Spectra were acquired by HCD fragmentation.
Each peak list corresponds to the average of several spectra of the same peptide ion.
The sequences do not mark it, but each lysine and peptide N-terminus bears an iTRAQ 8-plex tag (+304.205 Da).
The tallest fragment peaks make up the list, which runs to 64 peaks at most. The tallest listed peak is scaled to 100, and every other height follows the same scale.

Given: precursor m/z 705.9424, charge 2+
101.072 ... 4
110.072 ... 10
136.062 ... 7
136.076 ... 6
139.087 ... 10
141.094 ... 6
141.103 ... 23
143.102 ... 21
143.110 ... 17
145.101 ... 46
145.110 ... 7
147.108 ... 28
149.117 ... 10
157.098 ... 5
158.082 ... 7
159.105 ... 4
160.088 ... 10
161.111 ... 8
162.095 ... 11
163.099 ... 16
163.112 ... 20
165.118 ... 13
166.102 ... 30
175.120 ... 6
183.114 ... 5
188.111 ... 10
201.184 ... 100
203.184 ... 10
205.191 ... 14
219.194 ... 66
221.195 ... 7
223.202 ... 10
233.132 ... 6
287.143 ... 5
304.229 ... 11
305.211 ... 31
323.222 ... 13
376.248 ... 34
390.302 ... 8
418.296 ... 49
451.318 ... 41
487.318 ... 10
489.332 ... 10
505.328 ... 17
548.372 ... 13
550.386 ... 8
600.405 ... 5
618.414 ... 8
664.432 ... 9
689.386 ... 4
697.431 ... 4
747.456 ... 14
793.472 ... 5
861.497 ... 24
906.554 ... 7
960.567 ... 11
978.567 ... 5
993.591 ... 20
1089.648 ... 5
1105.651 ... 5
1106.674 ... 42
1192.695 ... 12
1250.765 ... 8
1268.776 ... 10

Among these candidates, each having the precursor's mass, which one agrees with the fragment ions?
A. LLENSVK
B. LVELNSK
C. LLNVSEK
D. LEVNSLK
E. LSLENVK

LSLENVK, labeled E.

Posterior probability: 99%
Peaks accounted for:
  305.211 cleaved tag
  390.302 a1
  418.296 b1
  451.318 y1
  487.318 b2-H2O
  505.328 b2
  550.386 y2
  600.405 b3-H2O
  618.414 b3
  664.432 y3
  697.431 precursor-NH3++
  747.456 b4
  793.472 y4
  861.497 b5
  906.554 y5
  960.567 b6
  993.591 y6